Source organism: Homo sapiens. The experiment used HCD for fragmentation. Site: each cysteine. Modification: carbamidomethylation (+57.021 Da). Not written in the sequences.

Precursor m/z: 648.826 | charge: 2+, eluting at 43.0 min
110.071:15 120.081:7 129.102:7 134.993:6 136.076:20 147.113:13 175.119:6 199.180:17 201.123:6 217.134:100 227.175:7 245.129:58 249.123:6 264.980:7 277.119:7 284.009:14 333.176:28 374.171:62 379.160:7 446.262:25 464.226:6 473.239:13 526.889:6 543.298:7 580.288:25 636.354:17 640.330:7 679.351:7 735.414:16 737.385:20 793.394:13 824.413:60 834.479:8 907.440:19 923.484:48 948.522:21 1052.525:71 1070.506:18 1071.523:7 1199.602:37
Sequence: PFEVSYQIGEK
Probability correct: 0.99
Modified residues: none; Calculated mass: 1295.6398 Da; Order not shown by the fragments: Y6-Q7, G9-E10
Ion assignments:
110.071 15 none
120.081 7 immonium F
129.102 7 y1-H2O
134.993 6 none
136.076 20 immonium Y
147.113 13 y1
175.119 6 none
199.180 17 none
201.123 6 none
217.134 100 a2
227.175 7 none
245.129 58 b2
249.123 6 int. FE-CO
264.980 7 none
277.119 7 int. FE
284.009 14 none
333.176 28 y3
374.171 62 b3
379.160 7 int. SYQ
446.262 25 y4
464.226 6 none
473.239 13 b4
526.889 6 none
543.298 7 none
580.288 25 none
636.354 17 none
640.330 7 none
679.351 7 none
735.414 16 none
737.385 20 y6
793.394 13 none
824.413 60 y7
834.479 8 none
907.440 19 none
923.484 48 y8
948.522 21 none
1052.525 71 y9
1070.506 18 none
1071.523 7 none
1199.602 37 y10